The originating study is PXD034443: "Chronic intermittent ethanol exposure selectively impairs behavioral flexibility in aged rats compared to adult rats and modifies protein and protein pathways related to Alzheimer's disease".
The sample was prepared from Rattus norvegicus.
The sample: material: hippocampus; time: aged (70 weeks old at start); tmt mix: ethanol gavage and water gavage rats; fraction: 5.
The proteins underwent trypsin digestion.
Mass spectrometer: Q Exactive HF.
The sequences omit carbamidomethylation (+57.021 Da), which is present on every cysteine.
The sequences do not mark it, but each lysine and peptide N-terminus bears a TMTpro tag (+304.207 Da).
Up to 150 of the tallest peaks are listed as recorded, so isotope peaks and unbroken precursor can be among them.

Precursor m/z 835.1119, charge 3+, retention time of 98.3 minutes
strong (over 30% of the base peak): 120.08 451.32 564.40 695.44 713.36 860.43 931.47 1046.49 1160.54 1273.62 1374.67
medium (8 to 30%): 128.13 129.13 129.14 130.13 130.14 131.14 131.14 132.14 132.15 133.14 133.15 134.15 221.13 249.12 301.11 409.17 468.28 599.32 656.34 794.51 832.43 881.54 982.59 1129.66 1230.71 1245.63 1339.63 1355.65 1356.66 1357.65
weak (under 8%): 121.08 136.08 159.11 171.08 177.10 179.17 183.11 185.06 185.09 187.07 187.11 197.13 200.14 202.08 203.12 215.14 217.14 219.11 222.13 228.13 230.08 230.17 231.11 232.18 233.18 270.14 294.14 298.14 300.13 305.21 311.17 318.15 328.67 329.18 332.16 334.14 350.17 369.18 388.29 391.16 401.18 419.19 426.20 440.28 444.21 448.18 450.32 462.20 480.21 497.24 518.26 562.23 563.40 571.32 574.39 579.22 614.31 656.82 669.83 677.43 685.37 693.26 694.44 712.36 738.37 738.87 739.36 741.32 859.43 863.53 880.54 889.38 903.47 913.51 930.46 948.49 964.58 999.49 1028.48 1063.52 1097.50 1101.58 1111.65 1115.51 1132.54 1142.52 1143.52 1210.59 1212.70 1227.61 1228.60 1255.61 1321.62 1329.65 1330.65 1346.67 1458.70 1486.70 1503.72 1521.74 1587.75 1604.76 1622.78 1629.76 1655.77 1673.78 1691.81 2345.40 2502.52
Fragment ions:
m/z 451.32: y1 +K
m/z 564.40: y2 +L
m/z 695.44: y3 +M
m/z 794.51: y4 +V
m/z 881.54: y5 +S
m/z 982.59: y6 +T
m/z 1129.66: y7 +F
m/z 1230.71: y8 +T
m/z 468.28: b1 +Y
m/z 599.32: b2 +M
m/z 656.34: b3 +G
m/z 713.36: b4 +G
m/z 860.43: b5 +F
m/z 931.47: b6 +A
m/z 1046.49: b7 +D
m/z 1160.54: b8 +N
m/z 1273.62: b9 +I
m/z 1374.67: b10 +T
m/z 1521.74: b11 +F
m/z 1622.78: b12 +T
m/z 677.43: y3-H2O
m/z 863.53: y5-H2O
m/z 964.58: y6-H2O
m/z 1111.65: y7-H2O
m/z 1212.70: y8-H2O
m/z 1028.48: b7-H2O
m/z 1142.52: b8-H2O
m/z 1255.61: b9-H2O
m/z 1356.66: b10-H2O
m/z 1357.65: b10-NH3
m/z 1503.72: b11-H2O
m/z 1604.76: b12-H2O
m/z 1691.81: b13-H2O
m/z 440.28: a1
m/z 571.32: a2
m/z 685.37: a4
m/z 832.43: a5
m/z 903.47: a6
m/z 1132.54: a8
m/z 1245.63: a9
m/z 1346.67: a10
m/z 159.11: int SV-CO
m/z 187.07: int AD
m/z 187.11: int SV
m/z 197.13: int IT-H2O
m/z 200.14: int NI-CO
m/z 202.08: int DN-CO
m/z 215.14: int IT
m/z 219.11: int FA
m/z 221.13: int TF-CO
m/z 228.13: int NI
m/z 230.08: int DN
m/z 231.11: int TF-H2O
m/z 249.12: int TF
m/z 301.11: int ADN
m/z 311.17: int NIT-H2O
m/z 318.15: int SVM
m/z 329.18: int NIT
m/z 332.16: int TFT-H2O
m/z 334.14: int FAD
m/z 350.17: int TFT
m/z 391.16: int GFAD
m/z 419.19: int TSVM
m/z 444.21: int DNIT
m/z 448.18: int FADN
m/z 120.08: imm. F
m/z 136.08: imm. Y
m/z 305.21: whole tag
m/z 128.13: reporter ion
m/z 129.13: reporter ion
m/z 129.14: reporter ion
m/z 130.13: reporter ion
m/z 130.14: reporter ion
m/z 131.14: reporter ion
m/z 131.14: reporter ion
m/z 132.14: reporter ion
m/z 132.15: reporter ion
m/z 133.14: reporter ion
m/z 133.15: reporter ion
m/z 134.15: reporter ion
m/z 121.08: imm. F isotope
m/z 222.13: int TF-CO isotope
Leading candidate: YMGGFADNITFTSVMLK
Confidence in the match: secure
Other candidates: none in contention
Chemical formula: C102[13C]14H181N21[15N]4O31S2; Calculated monoisotopic mass: 2502.3148 Da; Precursor error: -0.4 ppm; Backbone bonds with an ion: 16 of 16; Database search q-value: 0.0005; Observed mass: 2502.314 Da; Order not shown by the fragments: none